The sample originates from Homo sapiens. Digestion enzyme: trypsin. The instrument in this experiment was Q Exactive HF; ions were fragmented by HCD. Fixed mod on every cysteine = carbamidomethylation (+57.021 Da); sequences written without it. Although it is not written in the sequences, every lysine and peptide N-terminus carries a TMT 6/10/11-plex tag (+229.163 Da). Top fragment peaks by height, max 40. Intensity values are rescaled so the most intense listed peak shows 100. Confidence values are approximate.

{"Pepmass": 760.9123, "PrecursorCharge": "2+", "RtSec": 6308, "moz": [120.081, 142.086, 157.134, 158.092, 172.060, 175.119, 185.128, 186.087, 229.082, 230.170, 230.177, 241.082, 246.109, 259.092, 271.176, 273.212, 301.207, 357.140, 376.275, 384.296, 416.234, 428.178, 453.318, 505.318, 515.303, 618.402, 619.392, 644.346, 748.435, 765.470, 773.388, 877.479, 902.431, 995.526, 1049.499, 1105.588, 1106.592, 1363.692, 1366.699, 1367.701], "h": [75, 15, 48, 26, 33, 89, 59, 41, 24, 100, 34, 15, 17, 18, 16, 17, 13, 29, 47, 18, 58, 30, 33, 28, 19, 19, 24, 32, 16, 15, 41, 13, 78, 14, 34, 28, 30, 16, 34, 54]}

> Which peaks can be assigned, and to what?
175.12 (y(1)), 619.39 (y(5)), 748.44 (y(6)), 877.48 (y(7)), 1105.59 (y(9)), 301.21 (b(1)), 416.23 (b(2)), 515.30 (b(3)), 644.35 (b(4)), 773.39 (b(5)), 902.43 (b(6)), 1049.50 (b(7)), 158.09 (y(1)-NH3), 271.18 (y(2)-NH3), 273.21 (a(1)), 157.13 (LA-CO internal), 185.13 (LA internal), 241.08 (EE-H2O internal), 259.09 (EE internal), 120.08 (immonium F), 230.17 (cleaved tag), 1106.59 (y(9) M+1)

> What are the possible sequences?
ADVEEEFLALR
P(correct): 99%

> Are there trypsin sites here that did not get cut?
Zero missed sites.